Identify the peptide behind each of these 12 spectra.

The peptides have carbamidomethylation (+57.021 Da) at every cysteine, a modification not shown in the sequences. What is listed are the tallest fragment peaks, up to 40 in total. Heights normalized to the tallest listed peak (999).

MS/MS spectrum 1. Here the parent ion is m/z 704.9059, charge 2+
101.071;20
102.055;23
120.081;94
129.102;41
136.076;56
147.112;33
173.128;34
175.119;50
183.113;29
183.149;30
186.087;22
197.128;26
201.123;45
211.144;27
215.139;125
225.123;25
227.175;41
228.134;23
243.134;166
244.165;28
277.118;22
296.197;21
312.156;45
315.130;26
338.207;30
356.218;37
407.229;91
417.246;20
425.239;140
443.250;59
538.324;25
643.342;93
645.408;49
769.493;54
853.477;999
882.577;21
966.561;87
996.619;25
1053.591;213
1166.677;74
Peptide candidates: {"ELLSLPLPELER": 0.99}
Mass error: -0.1 ppm
Share of listed intensity explained: 77%
Backbone bonds with an ion: 7 of 11
Order not fixed by the main ion series: E1-L2, P6-L7, P8-E9, L10-E11
Fragment annotation:
a1	102.055
LS-CO internal	173.128
y1	175.119
LS-H2O internal	183.113
LP-CO internal	183.149
LS internal	201.123
LP internal	211.144
a2	215.139
b2-H2O	225.123
LL internal	227.175
b2	243.134
b3-H2O	338.207
b3	356.218
y3	417.246
b4-H2O	425.239
b4	443.250
b5-H2O	538.324
y5	643.342
y7	853.477
y8	966.561
y9	1053.591
y10	1166.677

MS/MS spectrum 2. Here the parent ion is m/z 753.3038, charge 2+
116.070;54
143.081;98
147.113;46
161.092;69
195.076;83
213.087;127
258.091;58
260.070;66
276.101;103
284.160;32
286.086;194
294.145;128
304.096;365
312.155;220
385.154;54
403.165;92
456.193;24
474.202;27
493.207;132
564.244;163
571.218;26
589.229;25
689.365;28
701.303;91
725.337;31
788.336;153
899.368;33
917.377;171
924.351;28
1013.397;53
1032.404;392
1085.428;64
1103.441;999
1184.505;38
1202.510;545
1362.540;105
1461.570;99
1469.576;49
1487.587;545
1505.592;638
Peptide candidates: {"SSETECYRCGEK": 0.90}
Mass error: +0.5 ppm
Share of listed intensity explained: 23%
Backbone bonds with an ion: 3 of 11
Order not fixed by the main ion series: S1-E3, T4-R8, C9-E11
Fragment annotation:
y1	147.113
y4	493.207
b8	1013.397
y9-H2O	1184.505
y9	1202.510
precursor	1505.592

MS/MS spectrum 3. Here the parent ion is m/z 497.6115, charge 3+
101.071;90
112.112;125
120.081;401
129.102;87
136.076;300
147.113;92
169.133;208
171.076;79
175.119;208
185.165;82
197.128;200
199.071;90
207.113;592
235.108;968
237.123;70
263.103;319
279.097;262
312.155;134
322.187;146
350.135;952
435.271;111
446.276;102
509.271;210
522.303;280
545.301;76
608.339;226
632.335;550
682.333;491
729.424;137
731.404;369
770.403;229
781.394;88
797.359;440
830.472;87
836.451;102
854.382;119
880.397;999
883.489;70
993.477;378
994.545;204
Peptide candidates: {"KPVTTQDLVSQFK": 0.90}
Mass error: -0.9 ppm
Share of listed intensity explained: 14%
Backbone bonds with an ion: 5 of 12
Order not fixed by the main ion series: K1-Q6, S10-F12
Fragment annotation:
imm(Q)	101.071
imm(F)	120.081
y1-H2O	129.102
y1	147.113
y4	509.271
y5	608.339
b7	770.403
y7	836.451
b8	883.489

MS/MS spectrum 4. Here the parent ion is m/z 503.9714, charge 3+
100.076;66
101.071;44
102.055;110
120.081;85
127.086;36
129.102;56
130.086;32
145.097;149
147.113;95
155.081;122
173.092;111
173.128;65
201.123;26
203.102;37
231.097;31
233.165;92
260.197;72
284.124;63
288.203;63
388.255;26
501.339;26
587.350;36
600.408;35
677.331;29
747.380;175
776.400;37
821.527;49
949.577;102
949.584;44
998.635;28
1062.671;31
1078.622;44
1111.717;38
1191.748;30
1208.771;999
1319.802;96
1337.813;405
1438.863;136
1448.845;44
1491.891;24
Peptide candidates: {"ATEPLRLEVIQLK": 0.99}
Mass error: -0.2 ppm
Share of listed intensity explained: 72%
Backbone bonds with an ion: 10 of 12
Order not fixed by the main ion series: R6-E8
Fragment annotation:
imm(Q)	101.071
imm(E)	102.055
y1-H2O	129.102
y1-NH3	130.086
a2	145.097
y1	147.113
b2-H2O	155.081
b2	173.092
TE-CO internal	203.102
TE internal	231.097
y2	260.197
b3-H2O	284.124
y3	388.255
y4	501.339
y5	600.408
y8	998.635
y9	1111.717
y10-NH3	1191.748
y10	1208.771
y11-H2O	1319.802
y11	1337.813
y12	1438.863

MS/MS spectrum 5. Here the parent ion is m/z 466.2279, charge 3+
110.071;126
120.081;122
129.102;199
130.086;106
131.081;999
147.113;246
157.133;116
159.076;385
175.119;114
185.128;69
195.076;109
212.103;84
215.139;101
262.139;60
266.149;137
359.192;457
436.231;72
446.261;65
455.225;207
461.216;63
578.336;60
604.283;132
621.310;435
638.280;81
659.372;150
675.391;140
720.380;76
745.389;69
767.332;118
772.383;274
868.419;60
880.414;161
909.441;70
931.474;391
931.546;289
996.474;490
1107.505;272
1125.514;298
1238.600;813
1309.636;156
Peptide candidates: {"SALESHGDQLPDK": 0.99}
Mass error: -0.8 ppm
Share of listed intensity explained: 64%
Backbone bonds with an ion: 9 of 12
Order not fixed by the main ion series: G7-L10
Fragment annotation:
imm(H)	110.071
y1-H2O	129.102
y1-NH3	130.086
a2	131.081
y1	147.113
AL-CO internal	157.133
b2	159.076
AL internal	185.128
y2	262.139
y3	359.192
y8^2	455.225
y7	772.383
y8	909.441
y9	996.474
y10-H2O	1107.505
y10	1125.514
y11	1238.600
y12	1309.636

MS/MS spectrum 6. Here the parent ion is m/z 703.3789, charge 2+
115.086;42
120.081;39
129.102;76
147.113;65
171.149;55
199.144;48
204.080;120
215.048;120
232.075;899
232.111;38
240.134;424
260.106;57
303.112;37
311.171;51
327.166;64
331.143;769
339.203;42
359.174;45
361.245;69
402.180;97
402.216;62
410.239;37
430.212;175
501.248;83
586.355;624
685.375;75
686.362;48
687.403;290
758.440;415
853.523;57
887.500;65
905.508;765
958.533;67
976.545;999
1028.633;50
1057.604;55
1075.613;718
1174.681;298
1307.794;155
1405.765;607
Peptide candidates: {"ACVVAFATPQTIK": 0.99}
Mass error: -0.2 ppm
Share of listed intensity explained: 79%
Backbone bonds with an ion: 9 of 12
Order not fixed by the main ion series: A1-C2, P9-Q10, T11-I12
Fragment annotation:
imm(F)	120.081
y1-H2O	129.102
y1	147.113
VV-CO internal	171.149
VV internal	199.144
a2	204.080
b2	232.075
CV-CO internal	232.111
CV internal	260.106
TPQ internal	327.166
b3	331.143
CVV internal	359.174
y3	361.245
a4	402.216
b4	430.212
b5	501.248
y5	586.355
y6	687.403
y7	758.440
y8-H2O	887.500
y8	905.508
y9-H2O	958.533
y9	976.545
y10-H2O	1057.604
y10	1075.613
y11	1174.681

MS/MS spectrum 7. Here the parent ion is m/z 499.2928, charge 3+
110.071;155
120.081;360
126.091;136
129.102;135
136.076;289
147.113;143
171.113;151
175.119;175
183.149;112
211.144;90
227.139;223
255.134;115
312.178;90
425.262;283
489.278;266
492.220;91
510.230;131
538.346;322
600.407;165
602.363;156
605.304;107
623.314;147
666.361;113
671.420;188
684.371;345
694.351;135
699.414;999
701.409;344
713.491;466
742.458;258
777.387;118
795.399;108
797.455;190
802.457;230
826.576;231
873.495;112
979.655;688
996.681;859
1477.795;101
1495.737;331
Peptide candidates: {"LPPQTFIPLQSVR": 0.99}
Mass error: +0.5 ppm
Share of listed intensity explained: 29%
Backbone bonds with an ion: 6 of 12
Order not fixed by the main ion series: L1-P2, P3-F6, Q10-V12
Fragment annotation:
imm(F)	120.081
y1	175.119
a2	183.149
b2	211.144
y4	489.278
y5	602.363
b6-H2O	666.361
b6	684.371
y6	699.414
b7	797.455

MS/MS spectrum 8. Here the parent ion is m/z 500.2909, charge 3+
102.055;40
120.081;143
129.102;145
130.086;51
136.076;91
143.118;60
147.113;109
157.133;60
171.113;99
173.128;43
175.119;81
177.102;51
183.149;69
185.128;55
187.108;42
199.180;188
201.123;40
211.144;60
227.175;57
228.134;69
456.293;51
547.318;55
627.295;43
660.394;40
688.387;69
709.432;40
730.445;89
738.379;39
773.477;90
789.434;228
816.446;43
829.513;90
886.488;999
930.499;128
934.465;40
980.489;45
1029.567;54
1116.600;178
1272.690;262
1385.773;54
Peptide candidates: {"IIGVSVDSSGKPALR": 0.99}
Mass error: -0.4 ppm
Share of listed intensity explained: 25%
Backbone bonds with an ion: 7 of 14
Order not fixed by the main ion series: G3-V4, D7-K11, P12-L14
Fragment annotation:
y1	175.119
a2	199.180
b2	227.175
y4	456.293
y9	930.499
y10	1029.567
y11	1116.600
y13	1272.690
y14	1385.773

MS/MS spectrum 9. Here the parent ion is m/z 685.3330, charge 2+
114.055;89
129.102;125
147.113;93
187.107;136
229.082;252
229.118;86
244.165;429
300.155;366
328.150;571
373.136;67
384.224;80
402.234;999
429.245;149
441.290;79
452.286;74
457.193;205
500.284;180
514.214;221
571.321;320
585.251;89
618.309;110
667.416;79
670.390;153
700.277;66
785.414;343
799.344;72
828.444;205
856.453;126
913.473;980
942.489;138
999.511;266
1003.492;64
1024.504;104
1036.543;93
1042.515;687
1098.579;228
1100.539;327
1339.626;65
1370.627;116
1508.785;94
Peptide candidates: {"[Acetyl]-ADVEGADVAAGQPK": 0.99}
Mass error: -0.5 ppm
Share of listed intensity explained: 65%
Backbone bonds with an ion: 12 of 13
Order not fixed by the main ion series: G11-Q12
Fragment annotation:
b1	114.055
y1-H2O	129.102
y1	147.113
b2	229.082
VE internal	229.118
y2	244.165
a3	300.155
b3	328.150
EGAD internal	373.136
y4	429.245
b4	457.193
y5	500.284
b5	514.214
y6	571.321
b6	585.251
y7	670.390
b7	700.277
y8	785.414
b8	799.344
y9	856.453
y10	913.473
y11-H2O	1024.504
y11	1042.515

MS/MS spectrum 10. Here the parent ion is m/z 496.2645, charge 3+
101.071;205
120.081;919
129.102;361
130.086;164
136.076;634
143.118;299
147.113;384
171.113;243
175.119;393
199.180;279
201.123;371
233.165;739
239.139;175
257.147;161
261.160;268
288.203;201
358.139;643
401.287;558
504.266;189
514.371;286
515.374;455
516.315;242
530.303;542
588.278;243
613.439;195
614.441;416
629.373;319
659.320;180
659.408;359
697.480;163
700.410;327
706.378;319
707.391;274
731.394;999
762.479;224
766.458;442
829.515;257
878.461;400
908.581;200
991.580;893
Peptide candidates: {"M[Oxidation]ANIAAAQAVANAVR": 0.90}
Mass error: -0.4 ppm
Share of listed intensity explained: 15%
Backbone bonds with an ion: 6 of 14
Order not fixed by the main ion series: M1-A6, A11-V14
Fragment annotation:
imm(Q)	101.071
y1	175.119
y5	530.303
b6	588.278
y6	629.373
b7	659.320
y7	700.410

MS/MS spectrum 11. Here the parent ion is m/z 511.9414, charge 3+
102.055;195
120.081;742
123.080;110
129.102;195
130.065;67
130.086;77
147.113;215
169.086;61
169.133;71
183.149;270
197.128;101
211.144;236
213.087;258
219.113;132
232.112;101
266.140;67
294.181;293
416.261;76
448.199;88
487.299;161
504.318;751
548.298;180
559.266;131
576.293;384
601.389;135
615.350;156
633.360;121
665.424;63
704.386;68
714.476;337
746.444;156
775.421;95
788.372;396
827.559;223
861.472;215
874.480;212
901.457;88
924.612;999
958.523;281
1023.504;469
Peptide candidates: {"KNWFPDIEPLFK": 0.99}
Mass error: -0.2 ppm
Share of listed intensity explained: 60%
Backbone bonds with an ion: 7 of 11
Order not fixed by the main ion series: K1-F4, P9-L10
Fragment annotation:
imm(E)	102.055
imm(F)	120.081
y1-H2O	129.102
y1-NH3	130.086
y1	147.113
PL-CO internal	183.149
PL internal	211.144
PD internal	213.087
y2	294.181
NWF internal	448.199
y4	504.318
a4	548.298
b4-NH3	559.266
b4	576.293
y5-H2O	615.350
y5	633.360
y6	746.444
b6	788.372
y7	861.472
b7	901.457
y8	958.523

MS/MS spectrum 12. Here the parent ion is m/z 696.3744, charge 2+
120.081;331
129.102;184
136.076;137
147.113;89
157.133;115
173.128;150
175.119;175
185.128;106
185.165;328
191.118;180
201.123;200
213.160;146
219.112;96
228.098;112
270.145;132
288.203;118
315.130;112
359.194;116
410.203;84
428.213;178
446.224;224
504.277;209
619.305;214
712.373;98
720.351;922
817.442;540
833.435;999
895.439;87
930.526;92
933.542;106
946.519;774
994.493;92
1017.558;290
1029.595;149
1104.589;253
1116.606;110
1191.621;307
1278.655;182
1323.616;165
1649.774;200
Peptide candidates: {"LSSSALITDSEIR": 0.99}
Mass error: +2.8 ppm
Share of listed intensity explained: 62%
Backbone bonds with an ion: 11 of 12
Order not fixed by the main ion series: S10-E11
Fragment annotation:
AL-CO internal	157.133
a2	173.128
y1	175.119
AL internal	185.128
b2	201.123
b3-H2O	270.145
y2	288.203
SSAL internal	359.194
b5-H2O	428.213
b5	446.224
y4	504.277
y5	619.305
y6	720.351
y7	833.435
y8	946.519
y9	1017.558
y10	1104.589
y11	1191.621
y12	1278.655

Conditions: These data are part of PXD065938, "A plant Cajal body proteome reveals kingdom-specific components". Sample origin: Nicotiana benthamiana. Protease: trypsin. Where isotope peaks gave a fragment's charge, it was converted to its singly charged m/z.